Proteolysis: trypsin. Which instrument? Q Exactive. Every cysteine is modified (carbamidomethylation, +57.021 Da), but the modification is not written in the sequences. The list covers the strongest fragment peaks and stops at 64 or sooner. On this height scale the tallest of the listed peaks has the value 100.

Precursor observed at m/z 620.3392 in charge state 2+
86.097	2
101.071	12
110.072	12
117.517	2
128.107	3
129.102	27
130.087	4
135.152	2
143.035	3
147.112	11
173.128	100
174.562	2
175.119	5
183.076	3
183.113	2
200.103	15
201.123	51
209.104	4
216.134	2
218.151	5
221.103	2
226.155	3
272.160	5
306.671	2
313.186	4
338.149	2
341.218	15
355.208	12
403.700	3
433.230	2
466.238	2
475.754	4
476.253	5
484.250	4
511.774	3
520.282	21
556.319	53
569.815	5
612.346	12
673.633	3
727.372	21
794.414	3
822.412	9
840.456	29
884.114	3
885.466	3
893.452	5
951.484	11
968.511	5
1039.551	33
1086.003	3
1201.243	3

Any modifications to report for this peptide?
No, there is none to report.

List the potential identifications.
TVAQLDKEHAK - high, 99%

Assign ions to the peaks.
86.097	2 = immonium L/I
101.071	12 = immonium Q
110.072	12 = immonium H
117.517	2 = ?
128.107	3 = ?
129.102	27 = y1-H2O
130.087	4 = y1-NH3
135.152	2 = ?
143.035	3 = ?
147.112	11 = y1
173.128	100 = a2
174.562	2 = ?
175.119	5 = ?
183.076	3 = ?
183.113	2 = b2-H2O
200.103	15 = internal AQ
201.123	51 = b2
209.104	4 = internal HA
216.134	2 = ?
218.151	5 = y2
221.103	2 = ?
226.155	3 = ?
272.160	5 = b3
306.671	2 = ?
313.186	4 = internal AQL
338.149	2 = ?
341.218	15 = ?
355.208	12 = y3
403.700	3 = ?
433.230	2 = ?
466.238	2 = y4-H2O
475.754	4 = y8-H2O^2
476.253	5 = ?
484.250	4 = y4
511.774	3 = ?
520.282	21 = y9^2
556.319	53 = ?
569.815	5 = y10^2
612.346	12 = y5
673.633	3 = ?
727.372	21 = y6
794.414	3 = ?
822.412	9 = ?
840.456	29 = y7
884.114	3 = ?
885.466	3 = b8
893.452	5 = ?
951.484	11 = y8-NH3
968.511	5 = y8
1039.551	33 = y9
1086.003	3 = ?
1201.243	3 = ?

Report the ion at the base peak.
m/z 173.128 represents a2, namely the first 2 residues (TV), charge 1+, minus CO.

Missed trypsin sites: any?
1 missed: after K7.